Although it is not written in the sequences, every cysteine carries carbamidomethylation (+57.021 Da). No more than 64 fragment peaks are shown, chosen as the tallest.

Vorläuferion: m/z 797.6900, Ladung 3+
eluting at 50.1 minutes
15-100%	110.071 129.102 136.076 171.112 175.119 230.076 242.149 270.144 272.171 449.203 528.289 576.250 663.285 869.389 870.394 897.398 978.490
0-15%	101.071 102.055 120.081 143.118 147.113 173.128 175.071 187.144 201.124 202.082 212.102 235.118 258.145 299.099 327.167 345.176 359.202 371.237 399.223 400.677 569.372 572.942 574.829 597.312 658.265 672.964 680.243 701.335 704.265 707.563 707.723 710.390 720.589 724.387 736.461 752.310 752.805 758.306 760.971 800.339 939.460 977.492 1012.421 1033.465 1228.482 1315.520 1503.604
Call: SSLGLDNSLSTSSEDPHSGCPSR isolated at M+1
How sure: 90%
Modifications: only the fixed ones
Chemical formula: C94H152N30O41S
Theoretical neutral mass: 2389.0452 Da
Backbone bonds with an ion: 12 of 22
Organism: Homo sapiens
Observed mass: 2390.048 Da (M+1 peak)
Residues whose order the peaks leave open: L3-G4, L5-L9, S10-T11, S13-E14, G19-C20, P21-S22
Fragment ions:
* 102.055 = imm E
* 110.071 = imm H
* 143.118 = int. LG-28
* 171.112 = int. LG
* 173.128 = int. SL-28
* 175.071 = b2
* 175.119 = y1
* 201.124 = int. SL
* 202.082 = int. NS
* 230.076 = int. DN
* 235.118 = int. PH
* 258.145 = int. SLG
* 270.144 = b3-18
* 327.167 = b4-18
* 345.176 = b4
* 359.202 = y3
* 399.223 = int. LGLD
* 400.677 = y7^2
* 449.203 = y8^2
* 576.250 = y5
* 658.265 = y12^2
* 663.285 = y6
* 752.310 = y14^2
* 752.805 = y14^2 13C
* 800.339 = y7
* 897.398 = y8
* 1012.421 = y9
* 1228.482 = y11
* 1315.520 = y12
* 1503.604 = y14

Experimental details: Species of origin: Homo sapiens. Recorded for this sample: material: peripheral blood mononuclear cells; treatment: untreated control; extract: nuclear proteins; method: Q Exactive LC-MS/MS. Digestion protease: trypsin. Spectra were acquired by HCD fragmentation.